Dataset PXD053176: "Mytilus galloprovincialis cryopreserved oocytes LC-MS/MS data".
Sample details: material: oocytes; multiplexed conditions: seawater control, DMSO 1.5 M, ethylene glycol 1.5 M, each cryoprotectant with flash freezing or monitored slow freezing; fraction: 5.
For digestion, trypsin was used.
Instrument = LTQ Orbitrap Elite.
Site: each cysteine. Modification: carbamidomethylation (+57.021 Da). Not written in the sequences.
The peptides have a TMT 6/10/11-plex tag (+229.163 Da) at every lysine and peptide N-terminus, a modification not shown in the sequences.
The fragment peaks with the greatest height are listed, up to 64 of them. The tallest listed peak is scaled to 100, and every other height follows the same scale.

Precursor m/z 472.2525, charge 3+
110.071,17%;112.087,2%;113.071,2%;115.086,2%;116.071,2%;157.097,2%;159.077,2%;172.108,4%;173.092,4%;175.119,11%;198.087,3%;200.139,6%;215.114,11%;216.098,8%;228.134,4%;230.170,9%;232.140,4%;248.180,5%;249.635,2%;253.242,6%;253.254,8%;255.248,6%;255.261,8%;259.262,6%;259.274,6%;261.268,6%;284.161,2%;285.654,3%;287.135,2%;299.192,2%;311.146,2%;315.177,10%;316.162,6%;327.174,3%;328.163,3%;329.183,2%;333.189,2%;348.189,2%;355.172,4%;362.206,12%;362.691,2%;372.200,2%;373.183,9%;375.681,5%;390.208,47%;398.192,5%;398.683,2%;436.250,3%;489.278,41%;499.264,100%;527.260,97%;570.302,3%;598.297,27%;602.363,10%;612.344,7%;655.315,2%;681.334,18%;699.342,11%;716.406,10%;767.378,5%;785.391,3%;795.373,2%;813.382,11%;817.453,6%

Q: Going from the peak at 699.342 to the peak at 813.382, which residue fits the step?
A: Between the peaks lies a gap of 114.040, matching asparagine (N), for which the residue mass is 114.043.

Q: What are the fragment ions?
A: 110.07 immonium H | 112.09 immonium R-NH3 | 157.10 internal VG | 159.08 internal GT | 173.09 internal AT | 175.12 y1 | 198.09 internal TN-H2O | 200.14 internal NI-CO | 215.11 y2-NH3 | 216.10 internal TN | 228.13 internal NI | 230.17 tag ion | 232.14 y2 | 287.14 internal ATN | 315.18 y3-H2O | 316.16 y3-NH3 | 329.18 internal TNI | 333.19 y3 | 362.21 a1 | 372.20 y4-H2O | 373.18 y4-NH3 | 398.19 b5-H2O++ | 398.68 b5-NH3++ | 489.28 y5 | 499.26 a2 | 527.26 b2 | 570.30 a3 | 598.30 b3 | 602.36 y6 | 681.33 b4-H2O | 699.34 b4 | 716.41 y7 | 785.39 a5 | 795.37 b5-H2O | 813.38 b5 | 817.45 y8

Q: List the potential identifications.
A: CHATNIVGTGR 99%

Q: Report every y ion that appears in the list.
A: y1, y2, y3, y5, y6, y7 and y8.

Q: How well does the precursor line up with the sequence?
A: Calculated m/z 472.2523 implies an error of +0.5 ppm.

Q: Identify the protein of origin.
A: Hemicentin (MGAL_10B047027, A0A8B6FU41), residues 110 to 120.